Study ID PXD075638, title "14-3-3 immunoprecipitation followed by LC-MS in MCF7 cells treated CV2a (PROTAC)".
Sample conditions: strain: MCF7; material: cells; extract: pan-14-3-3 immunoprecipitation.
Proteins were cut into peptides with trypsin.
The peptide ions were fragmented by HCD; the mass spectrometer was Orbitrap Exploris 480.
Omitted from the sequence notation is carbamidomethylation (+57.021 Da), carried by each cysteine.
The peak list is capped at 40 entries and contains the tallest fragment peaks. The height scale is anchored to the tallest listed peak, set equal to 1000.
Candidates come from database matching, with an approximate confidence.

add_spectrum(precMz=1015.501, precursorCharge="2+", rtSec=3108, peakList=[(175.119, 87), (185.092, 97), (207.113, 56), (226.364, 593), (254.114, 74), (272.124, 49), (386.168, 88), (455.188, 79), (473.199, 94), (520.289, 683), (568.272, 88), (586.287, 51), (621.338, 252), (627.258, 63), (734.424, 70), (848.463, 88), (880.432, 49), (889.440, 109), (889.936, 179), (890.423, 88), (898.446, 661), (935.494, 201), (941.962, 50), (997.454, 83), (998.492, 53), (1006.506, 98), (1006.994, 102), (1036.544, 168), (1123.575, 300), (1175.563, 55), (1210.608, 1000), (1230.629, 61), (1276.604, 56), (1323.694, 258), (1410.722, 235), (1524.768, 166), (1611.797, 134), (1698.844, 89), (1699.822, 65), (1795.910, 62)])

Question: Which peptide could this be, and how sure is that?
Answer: FSPSSNSISSTSNLTPTFR
Estimated confidence: firm, 99%

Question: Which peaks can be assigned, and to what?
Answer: 175.12 y1; 185.09 int SP; 207.11 a2; 254.11 int SPS-H2O; 272.12 int SPS; 386.17 int PSSN; 473.20 int PSSNS; 520.29 y4; 586.29 int PSSNSI; 621.34 y5; 734.42 y6; 848.46 y7; 889.44 y17-H2O++; 889.94 y17-NH3++; 898.45 y17++; 935.49 y8; 941.96 y18++; 1036.54 y9; 1123.58 y10; 1210.61 y11; 1323.69 y12; 1410.72 y13; 1524.77 y14; 1611.80 y15; 1698.84 y16

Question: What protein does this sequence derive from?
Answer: Protein TANC2 (TANC2, Q9HCD6), residues 1782 to 1800.

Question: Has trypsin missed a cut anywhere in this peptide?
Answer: No site was missed.